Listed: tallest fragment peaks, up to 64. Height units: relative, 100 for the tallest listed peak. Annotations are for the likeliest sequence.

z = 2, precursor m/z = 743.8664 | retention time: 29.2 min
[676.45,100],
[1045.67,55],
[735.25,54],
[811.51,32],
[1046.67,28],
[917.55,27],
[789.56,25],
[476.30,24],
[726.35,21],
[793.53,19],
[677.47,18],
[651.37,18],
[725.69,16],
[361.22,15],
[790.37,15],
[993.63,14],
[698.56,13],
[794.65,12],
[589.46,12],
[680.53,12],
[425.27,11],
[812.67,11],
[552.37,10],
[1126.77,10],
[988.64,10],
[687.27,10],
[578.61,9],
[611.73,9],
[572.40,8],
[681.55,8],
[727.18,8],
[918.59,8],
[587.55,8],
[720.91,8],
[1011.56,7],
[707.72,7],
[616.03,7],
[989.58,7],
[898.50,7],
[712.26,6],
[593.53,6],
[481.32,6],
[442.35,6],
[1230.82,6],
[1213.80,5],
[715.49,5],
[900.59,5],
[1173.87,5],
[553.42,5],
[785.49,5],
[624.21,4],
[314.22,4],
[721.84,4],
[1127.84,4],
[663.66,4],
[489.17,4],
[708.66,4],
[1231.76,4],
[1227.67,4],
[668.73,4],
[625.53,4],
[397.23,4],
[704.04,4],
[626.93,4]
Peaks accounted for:
* 676.45 = y6
* 1045.67 = y10
* 735.25 = p-H2O^2
* 811.51 = b10
* 1046.67 = y10+i
* 917.55 = y8
* 789.56 = y7
* 476.30 = y4
* 793.53 = b10-H2O
* 677.47 = y6+i
* 651.37 = y13^2
* 361.22 = y3
* 790.37 = y7+i
* 993.63 = b12-H2O
* 698.56 = b9
* 794.65 = b10-H2O+i
* 589.46 = y5
* 680.53 = b9-H2O
* 425.27 = b6-NH3
* 812.67 = b10+i
* 552.37 = b8-H2O
* 1126.77 = b13
* 988.64 = y9
* 687.27 = y14^2
* 578.61 = y11-H2O^2
* 572.40 = y5-NH3
* 918.59 = y8+i
* 587.55 = y11^2
* 1011.56 = b12
* 616.03 = y12^2
* 989.58 = y9+i
* 898.50 = b11
* 481.32 = b7-H2O
* 442.35 = b6
* 1230.82 = y12
* 1213.80 = y12-NH3
* 715.49 = y15^2
* 900.59 = y8-NH3
* 314.22 = b5
* 1127.84 = b13+i
* 1231.76 = y12+i
Interpretation: GGAAGQGAQISLDGER
Probability correct: 99%
PTMs: none; Matched intensity: 82%; Bond coverage: 13 of 15; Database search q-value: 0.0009; Organism: Acanthamoeba castellanii; Precursor neutral mass: 1485.718 Da; Order taken from the database: G14-R16

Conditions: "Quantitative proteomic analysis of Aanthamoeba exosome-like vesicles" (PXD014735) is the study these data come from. Species sampled: Acanthamoeba castellanii. EVs isolated from cell-free PYG culture medium by centrifugation and exosome isolation reagent; 10 µg protein reduced, alkylated, trypsin digested in solution, desalted; nanoLC-LTQ-Orbitrap, CID, label-free. Sample conditions: strain: ATCC 30010; material: extracellular vesicles from culture supernatant; medium: PYG medium (proteose peptone yeast extract glucose); extract: exosome-like vesicle protein, trypsin digest, desalted. enzyme=trypsin. Spectra were acquired by CID fragmentation; the instrument was LTQ Orbitrap. Fragments were measured at unit resolution, so match them within 0.5 m/z.